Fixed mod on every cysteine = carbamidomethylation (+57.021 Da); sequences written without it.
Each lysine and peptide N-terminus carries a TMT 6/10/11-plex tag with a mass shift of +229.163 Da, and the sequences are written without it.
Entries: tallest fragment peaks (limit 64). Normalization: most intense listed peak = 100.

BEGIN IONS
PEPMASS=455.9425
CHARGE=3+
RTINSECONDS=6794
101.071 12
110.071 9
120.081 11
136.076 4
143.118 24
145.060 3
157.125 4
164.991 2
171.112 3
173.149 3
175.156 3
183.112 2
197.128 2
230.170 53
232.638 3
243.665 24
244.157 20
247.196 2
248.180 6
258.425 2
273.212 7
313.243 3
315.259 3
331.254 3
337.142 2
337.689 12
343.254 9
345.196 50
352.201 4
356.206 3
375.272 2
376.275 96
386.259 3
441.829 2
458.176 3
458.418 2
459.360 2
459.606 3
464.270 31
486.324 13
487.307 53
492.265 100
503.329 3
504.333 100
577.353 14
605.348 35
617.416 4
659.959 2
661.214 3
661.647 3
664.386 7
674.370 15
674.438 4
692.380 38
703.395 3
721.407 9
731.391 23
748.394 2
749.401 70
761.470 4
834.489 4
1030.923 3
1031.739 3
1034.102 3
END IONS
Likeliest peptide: DFLSGIQK [high]
Modifications: only the fixed ones
Elemental formula: C57[13C]8H106N12[15N]2O17
Calculated monoisotopic mass: 1364.8069 Da
Mass error: -0.9 ppm
Share of listed intensity explained: 83%
Backbone bonds with an ion: 7 of 7
Source protein: Phosphatidylinositol 3,4,5-trisphosphate 5-phosphatase 2 (Inppl1, Q6P549)
Protein positions: 273-280
Neutral mass: 1364.806 Da
Explained peaks:
y(2): 504.333
b(2): 492.265
y(1): 376.275
b(5): 749.401
tag ion: 230.170
y(2)-NH3: 487.307
b(1): 345.196
b(4): 692.380
b(3): 605.348
a(2): 464.270
internal-GI-CO: 143.118
b(5)-H2O: 731.391
y(2)-NH3^2: 244.157
b(4)-H2O: 674.370
a(3): 577.353
y(2)-H2O: 486.324
Q immonium: 101.071
F immonium: 120.081
a(5): 721.407
a(4): 664.386
y(4): 674.438
y(3): 617.416
y(5): 761.470
internal-GI: 171.112
internal-SG: 145.060

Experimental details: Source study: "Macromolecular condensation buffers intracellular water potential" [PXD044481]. The biological source of the sample is Mus musculus. The sample: material: primary lung fibroblasts; tmt channels: control, hypoosmotic, hyperosmotic, low temperature, high temperature (duplicates) mixed in one run. Proteins were digested with trypsin. The peptide ions were fragmented by HCD; the mass spectrometer was Q Exactive.